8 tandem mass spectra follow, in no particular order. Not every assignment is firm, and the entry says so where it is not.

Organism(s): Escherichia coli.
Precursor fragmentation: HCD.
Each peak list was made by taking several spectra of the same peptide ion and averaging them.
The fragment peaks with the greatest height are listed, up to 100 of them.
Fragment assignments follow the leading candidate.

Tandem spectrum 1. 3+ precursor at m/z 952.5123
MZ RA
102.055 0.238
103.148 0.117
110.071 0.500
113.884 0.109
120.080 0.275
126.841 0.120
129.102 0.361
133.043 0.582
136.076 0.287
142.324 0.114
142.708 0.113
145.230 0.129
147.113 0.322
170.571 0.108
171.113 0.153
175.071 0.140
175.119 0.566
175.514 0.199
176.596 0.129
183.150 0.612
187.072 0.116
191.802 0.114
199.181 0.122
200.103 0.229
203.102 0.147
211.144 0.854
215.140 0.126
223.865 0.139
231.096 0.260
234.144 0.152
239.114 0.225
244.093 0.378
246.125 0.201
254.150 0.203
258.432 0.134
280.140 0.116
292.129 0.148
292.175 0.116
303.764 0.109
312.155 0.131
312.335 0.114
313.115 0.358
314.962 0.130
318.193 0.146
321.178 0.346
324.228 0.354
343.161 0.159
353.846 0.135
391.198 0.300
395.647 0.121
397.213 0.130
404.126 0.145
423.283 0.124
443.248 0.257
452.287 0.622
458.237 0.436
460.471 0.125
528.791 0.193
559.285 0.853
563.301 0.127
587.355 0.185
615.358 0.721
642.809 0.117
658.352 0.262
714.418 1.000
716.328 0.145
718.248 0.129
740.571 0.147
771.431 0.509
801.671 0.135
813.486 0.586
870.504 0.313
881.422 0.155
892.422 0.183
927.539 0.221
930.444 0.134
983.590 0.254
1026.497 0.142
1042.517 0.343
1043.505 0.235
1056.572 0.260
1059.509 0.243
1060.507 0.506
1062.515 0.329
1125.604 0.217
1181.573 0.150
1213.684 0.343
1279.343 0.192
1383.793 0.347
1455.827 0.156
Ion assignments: y(1) = 147.113, y(2) = 234.144, y(3) = 321.178, y(4) = 458.237, y(5) = 559.285, y(6) = 658.352, y(7) = 771.431, y(8) = 870.504, y(9) = 983.590, y(11) = 1213.684, y(13) = 1383.793, b(2) = 211.144, b(3) = 324.228, b(4) = 452.287, b(5) = 615.358, b(6) = 714.418, b(7) = 813.486, y(1)-H2O = 129.102, a(2) = 183.150, a(5) = 587.355, internal-GI = 171.113, internal-SS = 175.071, internal-AAG = 200.103, internal-TE-CO = 203.102, internal-IT = 215.140, internal-TE = 231.096, internal-TH = 239.114, internal-QY = 292.129, internal-QYV = 391.198, internal-TEIV = 443.248, immonium E = 102.055, immonium H = 110.071, immonium C(cam) = 133.043, immonium Y = 136.076
Candidate sequences:
  PLIQYVVN[Deamidated]EC[Carbamidomethyl]IAAGITEIVLVTHSSK [almost certain]
Order taken from the database: P1-L2, N8-A13, G14-I15, T16-E17

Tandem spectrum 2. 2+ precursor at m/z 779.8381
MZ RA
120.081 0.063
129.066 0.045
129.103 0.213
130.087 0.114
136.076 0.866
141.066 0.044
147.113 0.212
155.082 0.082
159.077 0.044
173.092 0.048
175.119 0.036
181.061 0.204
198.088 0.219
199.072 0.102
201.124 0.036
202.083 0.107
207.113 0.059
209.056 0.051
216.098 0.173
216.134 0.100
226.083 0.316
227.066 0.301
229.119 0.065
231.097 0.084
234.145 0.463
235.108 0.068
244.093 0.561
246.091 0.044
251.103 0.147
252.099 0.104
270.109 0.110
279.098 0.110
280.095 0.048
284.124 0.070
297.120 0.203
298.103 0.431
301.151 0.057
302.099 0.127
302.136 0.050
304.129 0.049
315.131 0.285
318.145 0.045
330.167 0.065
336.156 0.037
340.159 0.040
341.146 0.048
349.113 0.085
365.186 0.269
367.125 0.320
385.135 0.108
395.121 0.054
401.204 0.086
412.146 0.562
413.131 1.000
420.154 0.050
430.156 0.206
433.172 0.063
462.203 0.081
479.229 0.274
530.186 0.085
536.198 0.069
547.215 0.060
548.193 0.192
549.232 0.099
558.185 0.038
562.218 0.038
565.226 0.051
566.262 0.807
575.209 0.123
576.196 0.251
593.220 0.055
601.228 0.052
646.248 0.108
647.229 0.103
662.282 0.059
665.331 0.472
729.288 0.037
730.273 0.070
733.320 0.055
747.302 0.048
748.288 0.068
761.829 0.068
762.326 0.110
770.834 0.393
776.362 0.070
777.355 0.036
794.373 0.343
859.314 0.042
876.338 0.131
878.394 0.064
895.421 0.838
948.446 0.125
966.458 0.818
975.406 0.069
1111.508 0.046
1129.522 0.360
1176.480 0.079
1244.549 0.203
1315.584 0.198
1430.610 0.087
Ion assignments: y(1) = 147.113, y(2) = 234.145, y(3) = 365.186, y(4) = 479.229, y(5) = 566.262, y(6) = 665.331, y(7) = 794.373, y(8) = 895.421, y(9) = 966.458, y(10) = 1129.522, y(11) = 1244.549, y(12) = 1315.584, y(13) = 1430.610, b(2) = 244.093, b(3) = 315.131, b(4) = 430.156, b(5) = 593.220, y(1)-H2O = 129.103, y(1)-NH3 = 130.087, y(2)-H2O = 216.134, y(4)-NH3 = 462.203, y(5)-NH3 = 549.232, y(7)-H2O = 776.362, y(8)-NH3 = 878.394, y(9)-H2O = 948.446, y(10)-H2O = 1111.508, b(2)-H2O = 226.083, b(2)-NH3 = 227.066, b(3)-H2O = 297.120, b(3)-NH3 = 298.103, b(4)-H2O = 412.146, b(4)-NH3 = 413.131, b(5)-H2O = 575.209, b(5)-NH3 = 576.196, b(6)-H2O = 646.248, b(6)-NH3 = 647.229, b(7)-H2O = 747.302, b(8)-H2O = 876.338, b(9)-H2O = 975.406, b(11)-H2O = 1176.480, a(2) = 216.098, a(5) = 565.226, p-H2O++ = 770.834, internal-AT-H2O = 155.082, internal-AT = 173.092, internal-EV-CO = 201.124, internal-SN = 202.083, internal-YA-CO = 207.113, internal-EV = 229.119, internal-TE = 231.097, internal-YA = 235.108, internal-NM = 246.091, internal-DY-CO = 251.103, internal-DY = 279.098, internal-ATE-H2O = 284.124, internal-VSN = 301.151, internal-DAD = 302.099, internal-ATE = 302.136, internal-YAT-H2O = 318.145, internal-TEV = 330.167, internal-YAT = 336.156, internal-ATEV = 401.204, internal-SNMS = 420.154, immonium Y = 136.076, y(7)-H2O isotope = 777.355
Candidate sequences:
  QDADYATEVSNMSK [almost certain]
Order taken from the database: none

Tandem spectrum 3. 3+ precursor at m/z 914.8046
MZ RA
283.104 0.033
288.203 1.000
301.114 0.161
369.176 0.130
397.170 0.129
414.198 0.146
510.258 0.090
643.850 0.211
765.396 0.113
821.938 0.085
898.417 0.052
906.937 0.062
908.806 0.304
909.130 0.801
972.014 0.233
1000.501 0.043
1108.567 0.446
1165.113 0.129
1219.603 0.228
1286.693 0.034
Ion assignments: y(2) = 288.203, y(11) = 1286.693, y(11)++ = 643.850, y(14)++ = 765.396, y(15)++ = 821.938, y(18)++ = 972.014, y(20)++ = 1108.567, y(21)++ = 1165.113, b(3) = 301.114, b(4) = 414.198, b(3)-H2O = 283.104, b(4)-NH3 = 397.170, b(5)-NH3 = 510.258, b(23)-NH3++ = 1219.603, p-H2O+++ = 908.806, p-NH3+++ = 909.130
Candidate sequences:
  QGDLIC[Carbamidomethyl]LDGKLGADGNALFRQPDLR [highly likely]
Order taken from the database: Q1-D3, C6-L7, D8-K10, G12-D14, G15-D23, L24-R25

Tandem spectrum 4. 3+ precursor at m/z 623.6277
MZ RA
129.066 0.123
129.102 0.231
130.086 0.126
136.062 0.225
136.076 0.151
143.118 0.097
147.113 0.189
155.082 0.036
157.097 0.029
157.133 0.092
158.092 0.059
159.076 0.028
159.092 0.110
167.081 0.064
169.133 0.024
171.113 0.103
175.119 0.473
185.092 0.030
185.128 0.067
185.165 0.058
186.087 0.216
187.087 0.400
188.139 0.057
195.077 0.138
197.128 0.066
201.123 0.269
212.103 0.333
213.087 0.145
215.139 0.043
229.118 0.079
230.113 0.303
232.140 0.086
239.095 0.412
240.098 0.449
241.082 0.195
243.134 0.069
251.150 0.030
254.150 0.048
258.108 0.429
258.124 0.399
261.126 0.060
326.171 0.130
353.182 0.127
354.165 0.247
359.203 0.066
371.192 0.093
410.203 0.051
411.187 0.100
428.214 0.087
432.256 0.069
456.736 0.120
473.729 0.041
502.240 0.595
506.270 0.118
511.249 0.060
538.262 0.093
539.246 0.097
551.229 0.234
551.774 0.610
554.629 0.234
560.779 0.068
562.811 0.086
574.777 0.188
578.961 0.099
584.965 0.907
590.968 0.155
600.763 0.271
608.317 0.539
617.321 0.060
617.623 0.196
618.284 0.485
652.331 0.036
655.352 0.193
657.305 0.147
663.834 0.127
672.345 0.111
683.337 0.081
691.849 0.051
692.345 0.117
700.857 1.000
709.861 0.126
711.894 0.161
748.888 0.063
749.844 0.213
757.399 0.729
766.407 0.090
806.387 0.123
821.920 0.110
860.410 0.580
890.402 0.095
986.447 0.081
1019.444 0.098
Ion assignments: y(1) = 175.119, y(2) = 232.140, y(4) = 432.256, y(6)++ = 359.203, y(9)++ = 551.229, y(10)++ = 600.763, y(11)++ = 657.305, y(13)++ = 749.844, y(14)++ = 806.387, b(2) = 258.108, b(3) = 371.192, b(4) = 428.214, y(1)-NH3 = 158.092, y(8)-H3PO4++ = 473.729, y(9)-H3PO4++ = 502.240, y(10)-H3PO4++ = 551.774, y(11)-H3PO4++ = 608.317, y(12)-H3PO4++ = 672.345, y(13)-H3PO4++ = 700.857, y(14)-H3PO4++ = 757.399, y(15)-H3PO4++ = 821.920, b(2)-H2O = 240.098, b(2)-NH3 = 241.082, b(3)-H2O = 353.182, b(3)-NH3 = 354.165, b(4)-H2O = 410.203, b(4)-NH3 = 411.187, b(5)-H2O = 538.262, b(5)-NH3 = 539.246, b(6)-NH3 = 652.331, a(2) = 230.113, p-H3PO4+++ = 590.968, p-H2O+++ = 617.623, internal-VG-CO = 129.102, internal-IG-CO = 143.118, internal-VG = 157.097, internal-IG = 171.113, internal-GQ = 186.087, internal-TV = 201.123, internal-EI-CO = 215.139, internal-EI = 243.134
Candidate sequences:
  QEIGQIVGC[Carbamidomethyl]S[Phospho]RETVGR [highly likely]
Order taken from the database: Q1-E2, G8-S10, R11-E12, T13-V14

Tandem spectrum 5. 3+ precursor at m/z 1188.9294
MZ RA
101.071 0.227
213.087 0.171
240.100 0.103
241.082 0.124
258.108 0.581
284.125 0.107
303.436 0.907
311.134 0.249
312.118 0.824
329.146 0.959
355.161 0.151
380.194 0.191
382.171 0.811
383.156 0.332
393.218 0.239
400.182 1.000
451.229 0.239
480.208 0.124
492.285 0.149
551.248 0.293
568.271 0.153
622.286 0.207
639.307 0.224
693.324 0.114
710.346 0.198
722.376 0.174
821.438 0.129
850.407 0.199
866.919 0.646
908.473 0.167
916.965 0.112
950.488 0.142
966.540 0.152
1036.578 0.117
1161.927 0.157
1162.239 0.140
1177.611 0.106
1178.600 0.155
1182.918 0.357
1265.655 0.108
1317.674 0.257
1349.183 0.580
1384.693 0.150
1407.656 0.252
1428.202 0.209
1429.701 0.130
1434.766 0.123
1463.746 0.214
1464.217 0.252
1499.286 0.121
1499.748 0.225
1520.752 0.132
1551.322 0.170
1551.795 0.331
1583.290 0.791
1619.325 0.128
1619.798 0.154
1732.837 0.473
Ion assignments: y(3) = 393.218, y(4) = 492.285, y(6) = 722.376, y(7) = 821.438, y(8) = 950.488, y(10) = 1178.600, y(13) = 1407.656, y(16) = 1732.837, y(16)++ = 866.919, y(26)++ = 1349.183, y(27)++ = 1384.693, y(28)++ = 1428.202, y(29)++ = 1463.746, y(30)++ = 1499.286, y(32)++ = 1583.290, b(2) = 258.108, b(3) = 329.146, b(4) = 400.182, b(6) = 568.271, b(7) = 639.307, b(8) = 710.346, b(17) = 1520.752, b(20)++ = 916.965, y(32)-CH4SO++ = 1551.322, b(2)-H2O = 240.100, b(2)-NH3 = 241.082, b(3)-H2O = 311.134, b(3)-NH3 = 312.118, b(4)-H2O = 382.171, b(4)-NH3 = 383.156, b(5)-NH3 = 480.208, b(6)-NH3 = 551.248, b(7)-NH3 = 622.286, b(8)-NH3 = 693.324, b(10)-H2O = 850.407, b(20)-NH3++ = 908.473, b(31)-NH3++ = 1464.217, a(1) = 101.071, p-H2O+++ = 1182.918, internal-PD = 213.087
Candidate sequences:
  QEAAPAAASAPAAGVKEVNVPDIGGDEVEVTEVM[Oxidation]VK [almost certain]
Order taken from the database: Q1-E2, P5-A6, P11-E17, V18-V20, P21-I23, G24-D26, E27-V28, T31-E32, M34-K36

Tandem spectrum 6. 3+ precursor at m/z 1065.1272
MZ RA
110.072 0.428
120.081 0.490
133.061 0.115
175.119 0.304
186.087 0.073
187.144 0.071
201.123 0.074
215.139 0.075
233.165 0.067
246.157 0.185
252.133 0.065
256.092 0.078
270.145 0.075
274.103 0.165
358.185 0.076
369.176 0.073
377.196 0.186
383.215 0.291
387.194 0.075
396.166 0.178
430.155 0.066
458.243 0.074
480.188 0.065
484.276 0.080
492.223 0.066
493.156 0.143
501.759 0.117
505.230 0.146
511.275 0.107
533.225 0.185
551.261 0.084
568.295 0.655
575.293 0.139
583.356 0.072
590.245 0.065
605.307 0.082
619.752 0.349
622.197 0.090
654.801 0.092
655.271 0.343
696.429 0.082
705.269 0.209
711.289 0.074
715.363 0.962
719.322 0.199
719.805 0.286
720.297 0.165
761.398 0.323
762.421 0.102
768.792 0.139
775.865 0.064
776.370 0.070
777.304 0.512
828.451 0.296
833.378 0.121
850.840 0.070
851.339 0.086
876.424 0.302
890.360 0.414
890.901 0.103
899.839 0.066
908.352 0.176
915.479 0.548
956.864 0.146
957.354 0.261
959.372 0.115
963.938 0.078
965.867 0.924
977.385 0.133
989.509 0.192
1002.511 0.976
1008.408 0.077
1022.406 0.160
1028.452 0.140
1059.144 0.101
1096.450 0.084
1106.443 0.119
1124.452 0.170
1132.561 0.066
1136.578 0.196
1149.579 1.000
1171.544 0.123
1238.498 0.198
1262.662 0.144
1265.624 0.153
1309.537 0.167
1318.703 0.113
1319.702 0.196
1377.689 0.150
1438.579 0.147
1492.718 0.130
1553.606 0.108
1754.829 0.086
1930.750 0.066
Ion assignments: y(1) = 175.119, y(2) = 246.157, y(3) = 383.215, y(4) = 511.275, y(5) = 568.295, y(6) = 715.363, y(6)++ = 358.185, y(7) = 828.451, y(8) = 915.479, y(8)++ = 458.243, y(9) = 1002.511, y(9)++ = 501.759, y(10) = 1149.579, y(10)++ = 575.293, y(11) = 1262.662, y(12) = 1377.689, y(13) = 1492.718, b(3) = 396.166, b(4) = 533.225, b(5) = 590.245, b(6) = 705.269, b(8) = 890.360, b(9) = 977.385, b(10) = 1124.452, b(15)++ = 851.339, y(10)-NH3 = 1132.561, b(9)-H2O = 959.372, b(9)-H2O++ = 480.188, b(10)-H2O = 1106.443, b(14)-H2O++ = 768.792, b(16)-H2O++ = 899.839, b(17)-H2O++ = 957.354, a(4) = 505.230, a(10) = 1096.450, internal-GQ = 186.087, internal-SI = 201.123, internal-DFDD = 493.156, immonium H = 110.072, immonium F = 120.081
Candidate sequences:
  Q[Gln->pyro-Glu]FHHGDGQSFN[Deamidated]AEDFDDIFSSIFGQHAR [almost certain]
Order taken from the database: Q1-H3, G7-Q8, N11-F15

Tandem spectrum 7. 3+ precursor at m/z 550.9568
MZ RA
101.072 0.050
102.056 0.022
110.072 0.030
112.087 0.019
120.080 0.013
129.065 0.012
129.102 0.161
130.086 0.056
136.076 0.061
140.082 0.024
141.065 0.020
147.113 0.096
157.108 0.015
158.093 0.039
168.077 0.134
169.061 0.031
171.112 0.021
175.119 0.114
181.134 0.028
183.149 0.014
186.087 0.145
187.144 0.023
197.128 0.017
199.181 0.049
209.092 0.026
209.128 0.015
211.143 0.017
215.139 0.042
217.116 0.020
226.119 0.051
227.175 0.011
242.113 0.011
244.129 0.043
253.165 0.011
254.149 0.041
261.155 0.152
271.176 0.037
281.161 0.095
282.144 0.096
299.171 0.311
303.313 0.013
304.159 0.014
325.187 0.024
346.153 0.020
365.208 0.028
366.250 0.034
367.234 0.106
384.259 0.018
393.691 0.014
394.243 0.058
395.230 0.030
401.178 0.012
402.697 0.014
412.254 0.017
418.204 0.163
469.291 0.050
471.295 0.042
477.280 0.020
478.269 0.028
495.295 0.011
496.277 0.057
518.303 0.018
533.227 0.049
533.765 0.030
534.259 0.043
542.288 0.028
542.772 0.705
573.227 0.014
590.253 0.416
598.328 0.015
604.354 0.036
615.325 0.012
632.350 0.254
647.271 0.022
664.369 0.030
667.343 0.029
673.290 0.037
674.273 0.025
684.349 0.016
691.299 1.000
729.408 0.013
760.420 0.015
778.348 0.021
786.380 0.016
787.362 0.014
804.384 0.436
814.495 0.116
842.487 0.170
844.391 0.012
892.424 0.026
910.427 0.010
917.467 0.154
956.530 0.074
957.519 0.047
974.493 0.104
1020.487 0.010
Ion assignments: none
Candidate sequences: unidentified

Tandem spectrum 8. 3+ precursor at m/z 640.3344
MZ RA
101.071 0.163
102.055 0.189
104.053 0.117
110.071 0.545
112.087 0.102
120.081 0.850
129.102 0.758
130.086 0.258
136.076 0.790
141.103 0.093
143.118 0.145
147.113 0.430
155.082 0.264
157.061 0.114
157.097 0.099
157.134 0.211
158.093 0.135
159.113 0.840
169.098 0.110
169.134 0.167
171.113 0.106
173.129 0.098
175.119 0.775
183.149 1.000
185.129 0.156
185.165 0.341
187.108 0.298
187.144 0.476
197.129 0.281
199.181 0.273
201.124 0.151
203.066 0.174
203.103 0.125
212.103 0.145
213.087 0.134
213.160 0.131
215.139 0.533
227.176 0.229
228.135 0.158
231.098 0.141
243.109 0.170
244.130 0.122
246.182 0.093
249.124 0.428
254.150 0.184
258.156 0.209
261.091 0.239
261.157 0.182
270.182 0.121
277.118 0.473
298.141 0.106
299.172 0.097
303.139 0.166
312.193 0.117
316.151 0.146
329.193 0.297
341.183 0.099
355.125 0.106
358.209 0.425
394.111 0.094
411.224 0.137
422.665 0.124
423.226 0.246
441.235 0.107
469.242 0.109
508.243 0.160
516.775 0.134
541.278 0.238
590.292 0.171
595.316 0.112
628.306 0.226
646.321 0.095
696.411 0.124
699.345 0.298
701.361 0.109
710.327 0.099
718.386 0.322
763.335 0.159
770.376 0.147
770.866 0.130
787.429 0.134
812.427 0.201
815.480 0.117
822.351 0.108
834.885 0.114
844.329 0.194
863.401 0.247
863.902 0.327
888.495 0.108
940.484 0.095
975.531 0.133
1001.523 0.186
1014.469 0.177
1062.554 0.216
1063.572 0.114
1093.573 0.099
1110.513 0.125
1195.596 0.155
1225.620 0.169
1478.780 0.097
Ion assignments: y(1) = 169.098, y(4) = 508.243, y(6) = 718.386, y(8) = 888.495, y(9) = 975.531, y(10) = 1062.554, y(11) = 1225.620, y(14) = 1478.780, b(3) = 312.193, b(4) = 441.235, b(6) = 595.316, y(6)-NH3 = 701.361, b(4)-H2O = 423.226, a(2) = 183.149, immonium Q = 101.071, immonium E = 102.055, immonium Y = 136.076, y(10) isotope = 1063.572
Candidate sequences:
  PITEPGVYSSGIPLQPNK with a sodium ion in place of a proton (+21.982 Da) (unlocalised) [almost certain]